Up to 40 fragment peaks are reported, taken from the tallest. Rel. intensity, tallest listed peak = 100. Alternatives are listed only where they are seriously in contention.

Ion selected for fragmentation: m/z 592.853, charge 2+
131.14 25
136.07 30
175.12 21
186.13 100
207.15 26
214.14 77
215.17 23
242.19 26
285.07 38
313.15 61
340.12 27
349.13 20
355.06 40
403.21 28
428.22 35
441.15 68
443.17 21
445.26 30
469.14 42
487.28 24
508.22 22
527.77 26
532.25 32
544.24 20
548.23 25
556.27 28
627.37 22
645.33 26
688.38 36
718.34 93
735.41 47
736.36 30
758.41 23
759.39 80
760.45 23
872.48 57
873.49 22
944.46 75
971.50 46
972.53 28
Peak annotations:
| m/z | ion |
|---|---|
| 445.26 | y4 |
| 544.24 | y5 |
| 688.38 | y7 |
| 759.39 | y8 |
| 872.48 | y9 |
| 971.50 | y10 |
| 214.14 | b2 |
| 313.15 | b3 |
| 186.13 | a2 |
| 285.07 | a3 |
| 556.27 | a6 |
| 760.45 | y8 isotope |
| 873.49 | y9 isotope |
| 972.53 | y10 isotope |
Rank 1: NVVLASGVQVAK (very strong)
Modifications: none; Calculated mass: 1183.6925 Da; Protein match: D-alanine--D-alanine ligase (Tery_2971, Q110E5); Location: 136-147; Order not fixed by the main ion series: N1-V2, S6-G7, Q9-K12

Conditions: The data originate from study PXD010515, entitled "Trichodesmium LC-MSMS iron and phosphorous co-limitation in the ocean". The sample originates from Trichodesmium erythraeum IMS101. The sample: strain: IMS101. Protein digestion was performed with trypsin. Recorded on Orbitrap Fusion. The fragment scans are low resolution (about ±0.5 m/z).